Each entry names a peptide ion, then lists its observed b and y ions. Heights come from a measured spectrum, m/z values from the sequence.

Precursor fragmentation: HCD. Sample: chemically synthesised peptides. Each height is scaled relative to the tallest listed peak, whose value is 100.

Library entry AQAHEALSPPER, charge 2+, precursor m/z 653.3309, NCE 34
  175.119  49 [y1]
  200.103  38 [b2]
  271.140  11 [b3]
  401.214  9 [y3]
  408.199  19 [b4]
  498.267  64 [y4]
  518.265  50 [y9^2]
  537.242  32 [b5]
  553.783  14 [y10^2]
  585.299  50 [y5]
  608.279  25 [b6]
  698.383  46 [y6]
  721.363  15 [b7]
  769.420  100 [y7]
  808.395  14 [b8]
  898.463  100 [y8]
  1035.522  49 [y9]
  1106.559  40 [y10]

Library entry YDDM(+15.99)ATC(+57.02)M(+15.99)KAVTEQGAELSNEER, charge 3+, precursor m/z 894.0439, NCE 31
  175.119  19 [y1]
  279.098  25 [b2]
  304.162  15 [y2]
  374.185  1 [y6^2]
  394.124  100 [b3]
  433.204  7 [y3]
  541.160  1 [b4]
  547.247  7 [y4]
  574.706  1 [b9^2]
  612.197  1 [b5]
  634.279  15 [y5]
  659.759  1 [b11^2]
  731.344  1 [y13^2]
  747.363  19 [y6]
  766.863  1 [y14^2]
  774.804  1 [b13^2]
  830.910  1 [y15^2]
  838.834  1 [b14^2]
  876.406  20 [y7]
  947.443  1 [y8]
  1004.464  4 [y9]
  1034.967  1 [y18^2]
  1132.523  1 [y10]
  1261.566  4 [y11]

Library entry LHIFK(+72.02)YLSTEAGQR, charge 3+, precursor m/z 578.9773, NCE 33
  175.119  21 [y1]
  251.150  40 [b2]
  303.178  4 [y2]
  331.167  2 [y6^2]
  356.213  20 [b5^2]
  360.199  23 [y3]
  364.234  33 [b3]
  431.236  62 [y4]
  437.745  3 [b6^2]
  494.287  2 [b7^2]
  511.303  13 [b4]
  560.279  41 [y5]
  661.326  53 [y6]
  711.419  65 [b5]
  748.358  100 [y7]
  861.442  20 [y8]
  874.482  54 [b6]
  987.566  8 [b7]
  1024.506  6 [y9]
  1074.598  2 [b8]

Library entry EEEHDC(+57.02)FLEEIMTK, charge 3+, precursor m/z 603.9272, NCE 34
  147.113  35 [y1]
  246.646  1 [y4^2]
  248.160  59 [y2]
  259.092  25 [b2]
  379.201  57 [y3]
  400.629  2 [b6^2]
  492.285  32 [y4]
  525.194  4 [b4]
  621.328  42 [y5]
  640.221  12 [b5]
  750.370  100 [y6]
  776.345  2 [y12^2]
  800.252  35 [b6]
  863.454  36 [y7]
  947.320  36 [b7]
  1010.523  3 [y8]
  1060.404  5 [b8]
  1189.447  4 [b9]
  1285.580  1 [y10]
  1318.489  2 [b10]

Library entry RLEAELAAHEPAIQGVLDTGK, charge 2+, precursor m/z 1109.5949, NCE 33
  147.113  12 [y1]
  204.134  10 [y2]
  305.182  30 [y3]
  399.235  7 [b3]
  420.209  22 [y4]
  533.293  28 [y5]
  560.791  21 [b10^2]
  599.315  10 [b5]
  609.317  10 [b11^2]
  644.836  15 [b12^2]
  689.383  23 [y7]
  701.378  15 [b13^2]
  765.407  18 [b14^2]
  783.436  10 [b7]
  793.918  31 [b15^2]
  817.441  12 [y8]
  843.452  20 [b16^2]
  854.473  18 [b8]
  899.994  8 [b17^2]
  930.525  9 [y9]
  957.508  32 [b18^2]
  991.532  40 [b9]
  1098.615  47 [y11]
  1120.575  100 [b10]
  1227.658  14 [y12]
  1288.664  6 [b12]
  1401.749  20 [b13]
  1529.807  16 [b14]
  1685.897  8 [b16]
  1914.008  6 [b18]

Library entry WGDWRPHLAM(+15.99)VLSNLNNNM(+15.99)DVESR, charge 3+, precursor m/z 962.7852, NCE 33
  175.119  50 [y1]
  262.151  20 [y2]
  391.194  23 [y3]
  560.278  40 [b9^2]
  633.795  100 [b10^2]
  683.330  51 [b11^2]
  701.315  32 [b5]
  866.367  17 [y7]
  935.427  21 [b7]
  980.410  21 [y8]
  1094.453  37 [y9]
  1119.548  26 [b9]
  1408.612  25 [y12]

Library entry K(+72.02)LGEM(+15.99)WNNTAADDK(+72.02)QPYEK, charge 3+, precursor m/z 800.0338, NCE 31
  147.113  21 [y1]
  276.155  17 [y2]
  314.207  26 [b2]
  324.157  5 [b5^2]
  371.229  5 [b3]
  417.197  3 [b6^2]
  432.727  2 [y6^2]
  439.219  12 [y3]
  474.218  7 [b7^2]
  500.271  11 [b4]
  531.240  2 [b8^2]
  536.271  100 [y4]
  581.763  25 [b9^2]
  583.272  8 [y9^2]
  647.307  29 [b5]
  664.330  11 [y5]
  669.315  1 [y11^2]
  710.314  1 [b12^2]
  726.336  1 [y12^2]
  767.828  1 [b13^2]
  783.358  2 [y13^2]
  833.386  8 [b6]
  864.446  12 [y6]
  947.429  9 [b7]
  979.473  10 [y7]
  1061.472  2 [b8]
  1094.500  30 [y8]
  1162.520  2 [b9]
  1165.537  32 [y9]
  1236.574  19 [y10]
  1337.622  1 [y11]
  1419.621  1 [b12]
  1534.648  1 [b13]

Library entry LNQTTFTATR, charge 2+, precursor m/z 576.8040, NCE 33
  175.119  16 [y1]
  228.134  31 [b2]
  276.167  8 [y2]
  347.204  17 [y3]
  356.193  10 [b3]
  448.251  41 [y4]
  457.241  3 [b4]
  595.320  53 [y5]
  696.367  85 [y6]
  797.415  100 [y7]
  925.474  67 [y8]
  1039.517  14 [y9]

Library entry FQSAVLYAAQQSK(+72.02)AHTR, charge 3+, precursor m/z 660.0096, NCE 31
  175.119  55 [y1]
  276.134  100 [b2]
  363.166  20 [b3]
  386.209  26 [y6^2]
  413.226  32 [y3]
  434.203  15 [b4]
  450.238  9 [y7^2]
  484.263  50 [y4]
  533.272  25 [b5]
  549.786  11 [y9^2]
  585.305  20 [y10^2]
  646.356  25 [b6]
  666.836  47 [y11^2]
  684.379  31 [y5]
  723.378  30 [y12^2]
  771.411  59 [y6]
  772.913  25 [y13^2]
  783.402  8 [b14^2]
  808.431  12 [y14^2]
  809.419  4 [b7]
  851.931  29 [b15^2]
  851.947  29 [y15^2]
  899.469  79 [y7]
  902.455  13 [b16^2]
  951.493  1 [b9]
  1027.528  48 [y8]
  1079.552  10 [b10]
  1098.565  35 [y9]
  1169.602  28 [y10]
  1332.666  37 [y11]

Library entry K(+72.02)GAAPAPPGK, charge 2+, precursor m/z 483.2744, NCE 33
  147.113  9 [y1]
  204.134  5 [y2]
  249.140  1 [b5^2]
  258.145  18 [b2]
  283.668  2 [y6^2]
  301.187  25 [y3]
  329.182  56 [b3]
  333.184  1 [b7^2]
  398.240  100 [y4]
  400.219  16 [b4]
  469.277  6 [y5]
  497.272  6 [b5]
  566.330  28 [y6]
  568.309  17 [b6]
  637.367  14 [y7]
  665.362  2 [b7]
  708.404  10 [y8]
  762.414  1 [b8]
  765.425  19 [y9]

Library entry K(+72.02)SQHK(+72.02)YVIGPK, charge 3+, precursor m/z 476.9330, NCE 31
  147.113  100 [y1]
  151.097  2 [y3^2]
  244.166  49 [y2]
  277.140  15 [b4^2]
  288.155  49 [b2]
  301.187  26 [y3]
  377.198  16 [b5^2]
  414.271  18 [y4]
  416.214  15 [b3]
  438.763  8 [y7^2]
  458.730  27 [b6^2]
  507.293  11 [y8^2]
  508.264  5 [b7^2]
  513.340  12 [y5]
  553.273  13 [b4]
  614.838  58 [y10^2]
  676.403  28 [y6]
  753.389  4 [b5]
  876.519  19 [y7]
  916.452  14 [b6]
  1013.578  6 [y8]
  1015.521  1 [b7]